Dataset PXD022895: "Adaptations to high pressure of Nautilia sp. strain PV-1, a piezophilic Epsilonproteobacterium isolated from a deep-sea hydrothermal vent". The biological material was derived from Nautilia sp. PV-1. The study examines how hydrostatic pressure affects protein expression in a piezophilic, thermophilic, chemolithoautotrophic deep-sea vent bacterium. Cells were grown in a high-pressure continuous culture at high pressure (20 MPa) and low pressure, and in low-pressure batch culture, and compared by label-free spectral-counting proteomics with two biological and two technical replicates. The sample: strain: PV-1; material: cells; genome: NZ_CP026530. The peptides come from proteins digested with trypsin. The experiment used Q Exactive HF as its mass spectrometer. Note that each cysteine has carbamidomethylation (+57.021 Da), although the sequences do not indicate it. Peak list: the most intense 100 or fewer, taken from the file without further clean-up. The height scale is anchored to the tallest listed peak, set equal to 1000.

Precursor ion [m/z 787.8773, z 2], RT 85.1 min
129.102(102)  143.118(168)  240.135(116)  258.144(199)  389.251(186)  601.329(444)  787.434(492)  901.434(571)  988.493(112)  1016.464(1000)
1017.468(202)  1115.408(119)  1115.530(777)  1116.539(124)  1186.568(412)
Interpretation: GLSMAVDGNEPDTIR
Probability correct: 99%
Also possible: n/a
Elemental formula: C64H107N19O25S
Intensity explained: 84%
Cleavages seen: 7 of 14
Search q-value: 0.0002
From protein: Motility protein A-flagellar motor component (NAMH_1162, B9LAA0)
Protein positions: 111-125
Residues whose order the peaks leave open: G1-S3, G8-E10, P11-D12, T13-R15
Identified fragments: y9 at 1016.464 | y10 at 1115.530 | y8 at 901.434 | y5 at 601.329 | y11 at 1186.568 | y9+i at 1017.468 | b3 at 258.144 | y3 at 389.251 | a2 at 143.118 | y10+i at 1116.539 | b3-H2O at 240.135